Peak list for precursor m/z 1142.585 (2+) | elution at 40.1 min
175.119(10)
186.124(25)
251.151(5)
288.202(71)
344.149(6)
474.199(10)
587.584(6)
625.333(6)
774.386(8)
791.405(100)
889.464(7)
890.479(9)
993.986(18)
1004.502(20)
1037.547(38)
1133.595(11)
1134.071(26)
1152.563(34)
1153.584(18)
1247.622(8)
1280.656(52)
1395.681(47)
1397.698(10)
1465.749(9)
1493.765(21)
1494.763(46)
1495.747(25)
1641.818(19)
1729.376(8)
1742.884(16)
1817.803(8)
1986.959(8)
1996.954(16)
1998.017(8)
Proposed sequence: (cam)-KINETFVDKDFVPYQDIR
ID confidence: 0.75
Other possibilities: K(cam)INETFVDKDFVPYQDIR, 0.10
The doubt is over which residue is modified.
Protein match: Peptidyl-prolyl cis-trans isomerase-like 4 (PPIL4, Q8WUA2)
Taxon: Homo sapiens
Observed mass: 2283.155 Da
Peak annotations for the leading candidate:
y1+	175.119
b1+	186.124
y2+	288.202
b5-H2O+	625.333
y6-NH3+	774.386
y6+	791.405
b7+	889.464
y7+	890.479
b8+	1004.502
y8+	1037.547
precursor-H2O++	1133.595
precursor-NH3++	1134.071
y9+	1152.563
b10+	1247.622
y10+	1280.656
y11+	1395.681
b12+	1493.765
y12+	1494.763
y13+	1641.818
y14+	1742.884
b16+	1996.954

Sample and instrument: Organism of origin: Homo sapiens. Sample details: strain: HEK293T; material: cells; treatment: paclitaxel (mitotic arrest); time: mitosis; medium: DMEM with 10% fetal bovine serum; extract: anti-FLAG immunoprecipitation, in-gel digest. Protease for the digest: trypsin. These are HCD spectra acquired on Q Exactive HF.